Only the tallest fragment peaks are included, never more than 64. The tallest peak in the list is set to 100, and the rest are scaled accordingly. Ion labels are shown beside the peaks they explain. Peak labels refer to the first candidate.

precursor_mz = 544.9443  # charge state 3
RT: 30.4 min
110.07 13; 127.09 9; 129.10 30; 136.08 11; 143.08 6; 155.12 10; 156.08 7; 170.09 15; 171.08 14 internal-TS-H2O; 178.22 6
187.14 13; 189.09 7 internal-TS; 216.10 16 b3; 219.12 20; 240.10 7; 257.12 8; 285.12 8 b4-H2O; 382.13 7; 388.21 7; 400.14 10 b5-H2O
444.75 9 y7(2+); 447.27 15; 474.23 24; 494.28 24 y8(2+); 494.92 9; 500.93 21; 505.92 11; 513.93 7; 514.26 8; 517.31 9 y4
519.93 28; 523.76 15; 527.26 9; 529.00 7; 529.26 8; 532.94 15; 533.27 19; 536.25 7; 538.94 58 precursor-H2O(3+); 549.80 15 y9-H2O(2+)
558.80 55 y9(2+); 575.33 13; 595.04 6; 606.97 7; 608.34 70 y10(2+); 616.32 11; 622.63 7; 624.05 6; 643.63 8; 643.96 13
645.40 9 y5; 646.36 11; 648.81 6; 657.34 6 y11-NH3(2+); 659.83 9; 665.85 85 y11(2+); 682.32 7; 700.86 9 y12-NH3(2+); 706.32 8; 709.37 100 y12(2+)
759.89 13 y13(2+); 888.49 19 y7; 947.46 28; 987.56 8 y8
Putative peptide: GGTSDVEVNEKKDRV
ID confidence: high, 99%
Next best: n/a
PTMs: none | Molecular formula: C66H113N21O27 | Error: -0.2 ppm | Bonds covered: 9 of 14 | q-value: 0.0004 | Source protein: 60 kDa heat shock protein, mitochondrial (HSPD1, P10809) | Residues: 407-421 | Precursor neutral mass: 1631.811 Da

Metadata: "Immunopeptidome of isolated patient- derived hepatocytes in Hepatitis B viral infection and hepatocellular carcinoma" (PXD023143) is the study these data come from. The sample analysed here came from Homo sapiens. Experimental condition: extract: HLA-I bound peptides (immunoprecipitation). Note that the peptides were measured with no protease digestion. The mass spectrometer used was Orbitrap Fusion Lumos, with HCD as the fragmentation method.